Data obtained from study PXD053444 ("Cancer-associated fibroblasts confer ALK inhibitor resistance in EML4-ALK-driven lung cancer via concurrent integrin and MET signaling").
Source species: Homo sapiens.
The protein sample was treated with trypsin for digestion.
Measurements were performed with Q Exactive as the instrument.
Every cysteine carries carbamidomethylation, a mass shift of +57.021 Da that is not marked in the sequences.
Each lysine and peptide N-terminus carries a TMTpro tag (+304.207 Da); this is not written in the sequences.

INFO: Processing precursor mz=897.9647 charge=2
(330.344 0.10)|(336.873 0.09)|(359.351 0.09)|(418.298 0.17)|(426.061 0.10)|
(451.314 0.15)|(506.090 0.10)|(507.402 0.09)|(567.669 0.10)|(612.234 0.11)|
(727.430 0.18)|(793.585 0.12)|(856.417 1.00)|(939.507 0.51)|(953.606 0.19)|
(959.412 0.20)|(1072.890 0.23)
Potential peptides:
1. LCYDPDFEK (confidence 0.95)
PTMs: only the fixed ones
Elemental formula: C69[13C]14H125N13[15N]4O24S
Monoisotopic mass: 1793.9155 Da
Error: -0.4 ppm
Share of listed intensity explained: 57%
Backbone bonds with an ion: 4 of 8
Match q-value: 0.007
Annotated peaks: 451.314 y1 +K, 727.430 y3 +FE, 939.507 y5 +PD, 418.298 b1 +L, 856.417 b4 +CYD